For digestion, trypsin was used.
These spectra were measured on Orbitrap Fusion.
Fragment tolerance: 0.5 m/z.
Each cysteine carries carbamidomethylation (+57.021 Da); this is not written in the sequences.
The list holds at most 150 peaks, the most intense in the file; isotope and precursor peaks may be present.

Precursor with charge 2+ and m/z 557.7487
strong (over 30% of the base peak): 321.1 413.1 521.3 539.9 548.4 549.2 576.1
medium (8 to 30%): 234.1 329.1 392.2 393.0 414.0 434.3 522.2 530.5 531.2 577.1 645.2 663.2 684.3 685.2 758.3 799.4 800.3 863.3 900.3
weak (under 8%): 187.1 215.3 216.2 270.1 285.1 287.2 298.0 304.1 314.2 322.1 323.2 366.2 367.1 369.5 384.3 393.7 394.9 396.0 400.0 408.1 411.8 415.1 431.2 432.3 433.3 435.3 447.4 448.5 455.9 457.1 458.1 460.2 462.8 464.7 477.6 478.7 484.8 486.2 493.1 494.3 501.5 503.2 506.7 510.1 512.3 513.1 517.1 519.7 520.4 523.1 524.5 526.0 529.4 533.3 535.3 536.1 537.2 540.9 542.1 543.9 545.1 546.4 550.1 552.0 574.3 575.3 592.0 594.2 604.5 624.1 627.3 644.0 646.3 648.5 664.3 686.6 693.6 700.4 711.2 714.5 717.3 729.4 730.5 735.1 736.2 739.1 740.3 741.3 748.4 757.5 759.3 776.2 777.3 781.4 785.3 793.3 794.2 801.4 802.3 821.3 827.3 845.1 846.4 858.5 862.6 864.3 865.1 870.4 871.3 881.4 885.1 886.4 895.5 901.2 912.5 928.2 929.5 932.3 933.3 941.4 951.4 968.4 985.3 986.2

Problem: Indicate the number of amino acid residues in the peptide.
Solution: Its length is 10 residues.

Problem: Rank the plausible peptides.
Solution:
* EGEDYSLSSK: 0.99

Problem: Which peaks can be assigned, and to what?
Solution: 234.1 = y2; 321.1 = y3; 434.3 = y4; 521.3 = y5; 684.3 = y6; 799.4 = y7; 464.7 = y8++; 594.2 = b5; 503.2 = y5-H2O; 298.0 = b3-H2O; 413.1 = b4-H2O; 576.1 = b5-H2O; 663.2 = b6-H2O; 863.3 = b8-H2O; 548.4 = parent-H2O++; 414.0 = b4-H2O 13C; 435.3 = y4 13C; 522.2 = y5 13C; 577.1 = b5-H2O 13C; 664.3 = b6-H2O 13C; 685.2 = y6 13C; 800.3 = y7 13C; 864.3 = b8-H2O 13C